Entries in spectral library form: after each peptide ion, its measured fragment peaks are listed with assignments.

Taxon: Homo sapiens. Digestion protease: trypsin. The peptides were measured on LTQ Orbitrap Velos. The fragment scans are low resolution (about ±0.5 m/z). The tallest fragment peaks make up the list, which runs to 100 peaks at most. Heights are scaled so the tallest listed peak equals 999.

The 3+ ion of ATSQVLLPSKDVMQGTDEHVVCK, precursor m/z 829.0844
BEGIN PEAKS
mz: 1371.47 I: 64 ion: b13 iso1
mz: 1370.49 I: 85 ion: b13
mz: 1247.27 I: 67 ion: y11 iso1
mz: 1246.34 I: 110 ion: y11
mz: 1240.48 I: 84 ion: b12 iso1
mz: 1239.49 I: 151 ion: b12
mz: 1179.06 I: 42
mz: 1170.87 I: 44
mz: 1170.11 I: 168 ion: b22(2+)
mz: 1157.89 I: 56
mz: 1157.17 I: 130 ion: y21(2+)
mz: 1141.41 I: 60 ion: b11 iso1
mz: 1140.48 I: 85 ion: b11
mz: 1119.38 I: 118
mz: 1118.60 I: 367 ion: b21(2+)
mz: 1116.35 I: 87 ion: y10 iso1
mz: 1115.26 I: 128 ion: y10
mz: 1113.60 I: 71 ion: y20(2+)
mz: 1109.64 I: 55
mz: 1099.30 I: 62
mz: 1098.28 I: 122
mz: 1069.85 I: 78
mz: 1069.10 I: 333 ion: b20(2+)
mz: 1060.18 I: 46
mz: 1050.01 I: 315 ion: y19(2+)
mz: 1049.33 I: 186
mz: 1040.26 I: 45
mz: 1019.59 I: 157 ion: b19(2+)
mz: 1001.40 I: 50
mz: 1000.48 I: 973 ion: y18(2+)
mz: 999.82 I: 745
mz: 991.78 I: 67
mz: 991.28 I: 59
mz: 990.77 I: 75
mz: 988.22 I: 172 ion: y9 iso1
mz: 987.30 I: 434 ion: y9
mz: 970.32 I: 43
mz: 969.31 I: 74 ion: y9-18
mz: 944.30 I: 198
mz: 943.79 I: 409 ion: y17(2+)
mz: 943.24 I: 375
mz: 934.81 I: 61
mz: 934.23 I: 64
mz: 931.36 I: 50 ion: y8 iso1
mz: 930.22 I: 105 ion: y8
mz: 888.32 I: 51
mz: 887.79 I: 306
mz: 887.27 I: 879 ion: y16(2+)
mz: 886.76 I: 999
mz: 886.23 I: 48
mz: 878.45 I: 187
mz: 877.77 I: 140
mz: 820.03 I: 88 ion: b16-18(2+)
mz: 817.74 I: 160
mz: 817.17 I: 405
mz: 812.16 I: 48 ion: y7-18 iso1
mz: 811.33 I: 132 ion: y7-18
mz: 808.57 I: 59
mz: 802.54 I: 55
mz: 786.21 I: 126
mz: 778.40 I: 89 ion: b15(2+)
mz: 771.83 I: 442 ion: y21(3+)
mz: 770.08 I: 47
mz: 766.45 I: 58
mz: 765.83 I: 204
mz: 749.99 I: 203 ion: b14(2+)
mz: 742.79 I: 95 ion: y20(3+)
mz: 741.47 I: 43
mz: 737.46 I: 48
mz: 715.19 I: 63
mz: 714.22 I: 243
mz: 713.31 I: 367 ion: b7
mz: 696.24 I: 115
mz: 695.28 I: 151 ion: b7-18
mz: 686.36 I: 68
mz: 685.61 I: 130
mz: 678.14 I: 48
mz: 677.20 I: 57
mz: 673.39 I: 117 ion: y12(2+)
mz: 658.22 I: 75
mz: 623.89 I: 159 ion: y11(2+)
mz: 620.89 I: 51
mz: 620.27 I: 81 ion: b12(2+)
mz: 606.21 I: 66
mz: 601.17 I: 43 ion: b6 iso1
mz: 600.25 I: 122 ion: b6
mz: 585.23 I: 93 ion: y5
mz: 582.26 I: 76 ion: b6-18
mz: 570.61 I: 58
mz: 564.20 I: 47
mz: 558.19 I: 61
mz: 549.88 I: 107
mz: 549.14 I: 80
mz: 494.26 I: 54
mz: 487.16 I: 129 ion: b5
mz: 485.29 I: 44
mz: 469.12 I: 59 ion: b5-18
mz: 452.08 I: 61
mz: 448.15 I: 47 ion: y4
mz: 349.10 I: 99 ion: y3
END PEAKS
Estimated confidence: 99%